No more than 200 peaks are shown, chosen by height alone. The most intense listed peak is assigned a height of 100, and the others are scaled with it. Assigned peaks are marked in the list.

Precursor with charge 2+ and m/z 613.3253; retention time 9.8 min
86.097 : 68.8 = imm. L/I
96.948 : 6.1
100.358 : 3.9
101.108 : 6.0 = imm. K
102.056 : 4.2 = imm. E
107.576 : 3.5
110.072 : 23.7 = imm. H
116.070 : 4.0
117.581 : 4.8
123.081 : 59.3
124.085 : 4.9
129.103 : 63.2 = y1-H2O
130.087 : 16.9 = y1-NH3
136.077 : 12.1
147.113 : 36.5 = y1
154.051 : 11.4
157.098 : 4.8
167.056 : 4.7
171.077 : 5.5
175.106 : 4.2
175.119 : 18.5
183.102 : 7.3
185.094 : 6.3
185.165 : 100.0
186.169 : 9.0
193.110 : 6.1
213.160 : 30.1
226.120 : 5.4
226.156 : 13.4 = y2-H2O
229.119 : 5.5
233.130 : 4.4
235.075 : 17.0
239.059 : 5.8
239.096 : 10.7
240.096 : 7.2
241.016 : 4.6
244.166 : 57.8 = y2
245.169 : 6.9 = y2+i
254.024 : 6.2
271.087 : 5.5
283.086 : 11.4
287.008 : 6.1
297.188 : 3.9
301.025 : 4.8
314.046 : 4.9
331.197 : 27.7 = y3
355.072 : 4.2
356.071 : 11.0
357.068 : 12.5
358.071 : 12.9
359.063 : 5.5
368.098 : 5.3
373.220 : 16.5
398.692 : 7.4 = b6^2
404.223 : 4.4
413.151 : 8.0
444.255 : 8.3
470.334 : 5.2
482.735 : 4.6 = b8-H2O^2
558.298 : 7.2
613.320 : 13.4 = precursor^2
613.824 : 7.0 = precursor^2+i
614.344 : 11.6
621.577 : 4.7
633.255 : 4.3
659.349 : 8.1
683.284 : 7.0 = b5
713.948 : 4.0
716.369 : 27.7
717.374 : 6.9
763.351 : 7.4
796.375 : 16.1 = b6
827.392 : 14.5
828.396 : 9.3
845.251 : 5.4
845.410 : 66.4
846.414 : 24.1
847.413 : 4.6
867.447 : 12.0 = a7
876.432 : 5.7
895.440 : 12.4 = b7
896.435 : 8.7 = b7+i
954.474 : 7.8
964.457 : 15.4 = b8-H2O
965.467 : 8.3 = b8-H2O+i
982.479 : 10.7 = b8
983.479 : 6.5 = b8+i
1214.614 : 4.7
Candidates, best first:
#1 HMREELVSPK (confident, 99%)
Mods: none
Monoisotopic mass: 1224.6285 Da
Mass error: +6.2 ppm
Explained intensity: 38%
Backbone bonds with an ion: 5 of 9
Species: Nitrospira moscoviensis
Residues whose order the peaks leave open: H1-E5

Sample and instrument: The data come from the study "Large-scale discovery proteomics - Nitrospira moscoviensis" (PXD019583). The sample was taken from Nitrospira moscoviensis. Sample conditions: strain: M-1; genome: NZ_CP011801.1; material: cells; medium: NOB mineral salts medium with nitrite; setting: membrane bioreactor, steady state; extract: membrane protein fraction (DDM solubilised). Cleavage enzyme: trypsin. Acquired on Q Exactive.